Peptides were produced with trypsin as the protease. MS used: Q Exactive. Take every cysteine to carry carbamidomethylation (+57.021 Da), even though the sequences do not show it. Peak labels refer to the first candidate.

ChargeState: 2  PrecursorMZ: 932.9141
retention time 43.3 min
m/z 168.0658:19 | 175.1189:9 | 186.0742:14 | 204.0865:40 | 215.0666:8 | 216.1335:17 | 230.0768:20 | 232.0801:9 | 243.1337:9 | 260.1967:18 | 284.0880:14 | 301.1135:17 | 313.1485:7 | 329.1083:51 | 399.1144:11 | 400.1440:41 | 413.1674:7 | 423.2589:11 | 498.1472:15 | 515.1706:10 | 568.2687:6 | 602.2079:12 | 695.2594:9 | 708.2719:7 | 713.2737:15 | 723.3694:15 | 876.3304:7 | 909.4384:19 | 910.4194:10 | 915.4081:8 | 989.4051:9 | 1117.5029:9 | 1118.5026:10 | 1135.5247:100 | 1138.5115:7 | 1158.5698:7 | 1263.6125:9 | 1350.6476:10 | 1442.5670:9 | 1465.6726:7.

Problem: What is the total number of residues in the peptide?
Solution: 17 residues.

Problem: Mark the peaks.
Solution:
260.1967  y_2
423.2589  y_3
723.3694  y_6
909.4384  y_8
1135.5247  y_10
568.2687  y_10^2
1263.6125  y_11
1350.6476  y_12
1465.6726  y_13
215.0666  b_2
329.1083  b_3
400.1440  b_4
515.1706  b_5
602.2079  b_6
1442.5670  b_14
1117.5029  y_10-H2O
1118.5026  y_10-NH3
498.1472  b_5-NH3
713.2737  b_7-NH3
301.1135  a_3
216.1335  int(SK)
230.0768  int(DN)
413.1674  int(PEGE)

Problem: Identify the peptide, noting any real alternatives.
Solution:
* [Acetyl]-GDNADSKPEGEGNEYIK (99%)